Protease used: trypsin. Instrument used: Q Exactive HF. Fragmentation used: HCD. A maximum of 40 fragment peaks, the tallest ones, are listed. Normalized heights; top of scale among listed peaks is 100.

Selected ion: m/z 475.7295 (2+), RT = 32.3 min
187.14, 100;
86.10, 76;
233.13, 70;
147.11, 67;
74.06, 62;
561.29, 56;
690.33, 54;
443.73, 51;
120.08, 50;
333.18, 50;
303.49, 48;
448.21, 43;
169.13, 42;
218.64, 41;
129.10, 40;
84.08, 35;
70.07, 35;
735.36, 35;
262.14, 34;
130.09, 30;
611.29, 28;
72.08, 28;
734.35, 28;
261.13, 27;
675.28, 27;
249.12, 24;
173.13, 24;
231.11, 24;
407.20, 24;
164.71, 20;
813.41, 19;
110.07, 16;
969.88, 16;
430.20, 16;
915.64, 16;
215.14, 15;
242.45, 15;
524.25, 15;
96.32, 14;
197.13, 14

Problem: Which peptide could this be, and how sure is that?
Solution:
#1 M[+15.9949]LELDADK (0.99)

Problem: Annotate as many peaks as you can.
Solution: 84.08 K-NH3 immonium | 86.10 L/I immonium | 129.10 y1-H2O+ | 130.09 y1-NH3+ | 147.11 y1+ | 197.13 b2-CH4SO+ | 233.13 a2+ | 261.13 b2+ | 262.14 y2+ | 333.18 y3+ | 430.20 y4-H2O+ | 443.73 prec-CH4SO++ | 448.21 y4+ | 561.29 y5+ | 690.33 y6+

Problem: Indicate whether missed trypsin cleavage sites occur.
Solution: Count: 0.